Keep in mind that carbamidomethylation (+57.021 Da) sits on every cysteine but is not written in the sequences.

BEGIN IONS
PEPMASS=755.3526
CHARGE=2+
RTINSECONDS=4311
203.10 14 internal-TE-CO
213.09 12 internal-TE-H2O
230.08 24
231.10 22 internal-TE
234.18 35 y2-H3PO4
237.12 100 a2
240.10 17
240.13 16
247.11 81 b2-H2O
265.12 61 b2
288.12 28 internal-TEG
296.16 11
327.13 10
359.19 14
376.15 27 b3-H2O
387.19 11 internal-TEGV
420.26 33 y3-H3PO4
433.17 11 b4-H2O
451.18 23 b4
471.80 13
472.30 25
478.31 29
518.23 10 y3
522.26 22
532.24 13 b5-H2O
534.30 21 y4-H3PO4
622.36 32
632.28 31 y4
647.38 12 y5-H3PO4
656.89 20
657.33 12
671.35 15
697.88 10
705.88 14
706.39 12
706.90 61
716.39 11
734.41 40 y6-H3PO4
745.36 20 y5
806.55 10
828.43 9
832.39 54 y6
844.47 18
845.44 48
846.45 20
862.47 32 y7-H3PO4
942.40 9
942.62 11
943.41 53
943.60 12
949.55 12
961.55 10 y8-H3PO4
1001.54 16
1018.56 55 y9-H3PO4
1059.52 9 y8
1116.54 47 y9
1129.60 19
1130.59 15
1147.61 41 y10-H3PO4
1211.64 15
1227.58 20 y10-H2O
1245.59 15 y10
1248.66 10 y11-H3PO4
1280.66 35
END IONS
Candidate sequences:
* YTEGVQSLNWT[+79.9663]K[+4.0251] | firm, 99%
Molecular formula: C64H93[2H]4N16O24P | Species: Homo sapiens | Precursor neutral mass: 1508.691 Da

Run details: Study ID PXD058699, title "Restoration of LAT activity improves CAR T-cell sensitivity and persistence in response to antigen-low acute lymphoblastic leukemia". Organism(s): Homo sapiens. Recorded for this sample: strain: Jurkat (CD22BBz CAR clone) co-incubated with NALM6; material: cells; time: 15 min co-incubation; extract: phosphopeptides (TiO2 and Fe-NTA enrichment); fraction: high pH fraction 11. The protease here was trypsin. Spectra were acquired by HCD fragmentation; the instrument was Q Exactive HF-X.